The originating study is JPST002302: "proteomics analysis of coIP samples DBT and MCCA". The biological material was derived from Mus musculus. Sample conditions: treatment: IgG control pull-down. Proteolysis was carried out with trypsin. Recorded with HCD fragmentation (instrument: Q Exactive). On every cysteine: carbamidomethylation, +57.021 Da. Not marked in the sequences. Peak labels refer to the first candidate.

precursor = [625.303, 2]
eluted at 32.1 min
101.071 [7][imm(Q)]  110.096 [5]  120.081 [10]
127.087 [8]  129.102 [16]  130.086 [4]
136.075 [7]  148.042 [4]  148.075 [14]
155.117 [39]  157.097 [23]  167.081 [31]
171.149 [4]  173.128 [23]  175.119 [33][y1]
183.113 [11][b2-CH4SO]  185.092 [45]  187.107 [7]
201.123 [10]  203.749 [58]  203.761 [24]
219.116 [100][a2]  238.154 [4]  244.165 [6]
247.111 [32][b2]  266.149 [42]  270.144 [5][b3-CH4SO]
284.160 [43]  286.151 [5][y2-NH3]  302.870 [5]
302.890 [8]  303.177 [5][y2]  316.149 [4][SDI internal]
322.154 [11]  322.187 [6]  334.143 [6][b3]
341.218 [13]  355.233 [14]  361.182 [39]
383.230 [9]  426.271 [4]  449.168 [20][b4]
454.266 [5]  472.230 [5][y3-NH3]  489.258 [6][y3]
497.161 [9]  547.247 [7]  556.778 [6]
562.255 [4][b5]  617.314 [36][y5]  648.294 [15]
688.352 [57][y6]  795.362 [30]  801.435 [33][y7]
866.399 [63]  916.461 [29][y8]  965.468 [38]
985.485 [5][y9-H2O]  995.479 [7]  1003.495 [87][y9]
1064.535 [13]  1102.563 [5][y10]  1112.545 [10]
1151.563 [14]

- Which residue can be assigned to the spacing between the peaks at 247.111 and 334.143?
  Subtraction gives 87.032, which matches the residue mass of serine (S) (87.032).

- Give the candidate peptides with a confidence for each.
  M(ox)VSDIAGAWQR
Confidence in the match: firm, 99%

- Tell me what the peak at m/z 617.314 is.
  At m/z 617.314 the ion is y5, which denotes the last 5 residues (GAWQR), charge 1+.